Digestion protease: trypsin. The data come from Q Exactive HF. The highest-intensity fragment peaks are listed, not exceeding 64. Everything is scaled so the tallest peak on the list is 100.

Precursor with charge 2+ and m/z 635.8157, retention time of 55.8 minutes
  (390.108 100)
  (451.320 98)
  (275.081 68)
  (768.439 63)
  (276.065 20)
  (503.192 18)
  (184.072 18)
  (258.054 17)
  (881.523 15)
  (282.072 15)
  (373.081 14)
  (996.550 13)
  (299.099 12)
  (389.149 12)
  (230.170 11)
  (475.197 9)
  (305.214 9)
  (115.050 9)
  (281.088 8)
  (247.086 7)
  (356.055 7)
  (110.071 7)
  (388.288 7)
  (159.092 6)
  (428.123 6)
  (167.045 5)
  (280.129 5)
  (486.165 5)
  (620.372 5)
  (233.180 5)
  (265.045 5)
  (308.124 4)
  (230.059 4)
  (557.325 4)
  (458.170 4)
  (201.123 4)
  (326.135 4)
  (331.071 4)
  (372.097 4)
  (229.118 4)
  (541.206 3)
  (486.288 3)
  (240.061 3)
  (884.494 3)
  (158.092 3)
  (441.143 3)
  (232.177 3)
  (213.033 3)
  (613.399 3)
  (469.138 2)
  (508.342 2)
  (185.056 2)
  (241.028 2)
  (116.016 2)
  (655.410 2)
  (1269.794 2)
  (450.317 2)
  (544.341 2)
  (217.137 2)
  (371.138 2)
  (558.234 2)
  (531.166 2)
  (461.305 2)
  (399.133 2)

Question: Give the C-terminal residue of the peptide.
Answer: Lysine, K.

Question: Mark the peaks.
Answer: b3 (390.108), y1 (451.320), b2 (275.081), y3 (768.439), C(cam)D internal (276.065), b4 (503.192), b2-17 (258.054), y4 (881.523), b3-17 (373.081), y5 (996.550), C(cam)DL internal (389.149), a4 (475.197), tag ion (305.214), a2 (247.086), imm. W (159.092), b4-17 (486.165), y2-17 (620.372), DL-28 internal (201.123), b3-18 (372.097), DL internal (229.118)

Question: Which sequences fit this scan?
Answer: NC(cam)DLMWK(tmtpro)
Confidence in the match: 0.90
Alternative assignments: nothing close

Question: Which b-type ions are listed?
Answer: b2, b3 and b4.

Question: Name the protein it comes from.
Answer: Dihydropteridine reductase (Qdpr, P11348), residues 100 to 106.